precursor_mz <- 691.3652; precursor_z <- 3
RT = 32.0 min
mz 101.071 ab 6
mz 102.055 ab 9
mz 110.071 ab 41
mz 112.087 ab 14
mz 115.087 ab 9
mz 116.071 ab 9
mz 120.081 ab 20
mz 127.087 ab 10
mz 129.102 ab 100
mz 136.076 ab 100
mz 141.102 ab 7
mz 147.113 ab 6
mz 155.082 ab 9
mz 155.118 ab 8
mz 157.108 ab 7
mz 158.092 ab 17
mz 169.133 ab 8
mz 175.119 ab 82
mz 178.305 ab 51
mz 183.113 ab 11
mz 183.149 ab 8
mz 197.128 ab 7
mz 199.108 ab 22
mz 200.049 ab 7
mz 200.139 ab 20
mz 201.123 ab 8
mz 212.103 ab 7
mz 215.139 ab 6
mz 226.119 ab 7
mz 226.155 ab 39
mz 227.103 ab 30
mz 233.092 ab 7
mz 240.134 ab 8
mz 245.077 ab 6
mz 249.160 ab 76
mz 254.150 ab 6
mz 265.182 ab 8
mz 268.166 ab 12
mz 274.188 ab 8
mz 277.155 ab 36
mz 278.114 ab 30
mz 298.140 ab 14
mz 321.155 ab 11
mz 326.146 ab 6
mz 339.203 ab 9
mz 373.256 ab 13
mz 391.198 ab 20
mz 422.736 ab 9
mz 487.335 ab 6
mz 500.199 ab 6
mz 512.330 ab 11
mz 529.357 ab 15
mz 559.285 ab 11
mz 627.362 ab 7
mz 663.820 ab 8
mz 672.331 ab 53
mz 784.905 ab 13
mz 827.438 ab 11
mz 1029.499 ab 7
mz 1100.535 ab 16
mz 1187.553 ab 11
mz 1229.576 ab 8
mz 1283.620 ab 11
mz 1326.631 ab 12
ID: LYNLPKPEASDEADRVVR (99%)
Formula: C90H146N26O30 | Monoisotopic mass: 2071.0698 Da | Intensity explained: 61% | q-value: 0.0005 | Protein match: Glycogen debranching enzyme (O3P69_011987, A0AAW0SI32) | Taxon: Scylla paramamosain | Observed mass: 2071.074 Da
Peak assignments: {"imm(E)": 102.055, "imm(R-NH3)": 112.087, "imm(Y)": 136.076, "y_1-H2O": 157.108, "y_1-NH3": 158.092, "y_1": 175.119, "int. PE-CO": 199.108, "int. PK": 226.155, "int. PE": 227.103, "int. DE": 245.077, "a_2": 249.160, "y_4^2": 265.182, "y_2": 274.188, "b_2": 277.155, "int. YN": 278.114, "int. PEA": 298.140, "y_3": 373.256, "b_3": 391.198, "y_7^2": 422.736, "int. PEASD": 500.199, "y_4-NH3": 512.330, "y_4": 529.357, "y_10^2": 559.285, "y_5-NH3": 627.362, "y_12-NH3^2": 663.820, "y_12^2": 672.331, "y_14^2": 784.905, "y_7-NH3": 827.438, "y_9-NH3": 1029.499, "y_10-NH3": 1100.535, "y_11-NH3": 1229.576, "y_12-NH3": 1326.631}

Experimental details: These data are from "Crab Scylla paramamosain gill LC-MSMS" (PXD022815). The sample was sourced from Scylla paramamosain. Label-free proteomics of mud crab gills to study responses to low (5 ppt) and high (33 ppt) salinity compared with 25 ppt control, after 6 hours and 10 days of exposure. Three individuals per group were sampled. Digestion enzyme: trypsin. Acquisition: HCD on Orbitrap Fusion Lumos.